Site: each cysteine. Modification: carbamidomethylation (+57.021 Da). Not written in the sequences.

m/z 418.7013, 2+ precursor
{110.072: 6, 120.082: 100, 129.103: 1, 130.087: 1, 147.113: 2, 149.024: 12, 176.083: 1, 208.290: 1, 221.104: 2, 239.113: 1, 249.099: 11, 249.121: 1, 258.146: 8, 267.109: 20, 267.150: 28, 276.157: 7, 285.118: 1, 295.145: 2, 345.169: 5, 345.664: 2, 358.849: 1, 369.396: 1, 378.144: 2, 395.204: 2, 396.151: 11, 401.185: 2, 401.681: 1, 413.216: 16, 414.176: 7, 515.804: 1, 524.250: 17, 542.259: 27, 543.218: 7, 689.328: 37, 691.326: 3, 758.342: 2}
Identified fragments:
110.072: immonium H
120.082: immonium F
129.103: y1-H2O
130.087: y1-NH3
147.113: y1
239.113: internal EH-CO
249.099: internal EH-H2O
258.146: y2-H2O
267.109: internal EH
267.150: a2
276.157: y2
295.145: b2
345.169: y5++
378.144: internal EHE-H2O
395.204: y3-H2O
396.151: internal EHE
413.216: y3
414.176: internal FEH
524.250: y4-H2O
542.259: y4
689.328: y5
Putative peptide: FFEHEK (confidence 0.99)
PTMs: none
Monoisotopic mass: 835.3865 Da
Mass error: +1.9 ppm
Organism: Homo sapiens
Neutral mass: 835.388 Da

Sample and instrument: Sample source (organism): Homo sapiens. Protease for the digest: trypsin. Fragmentation used: HCD.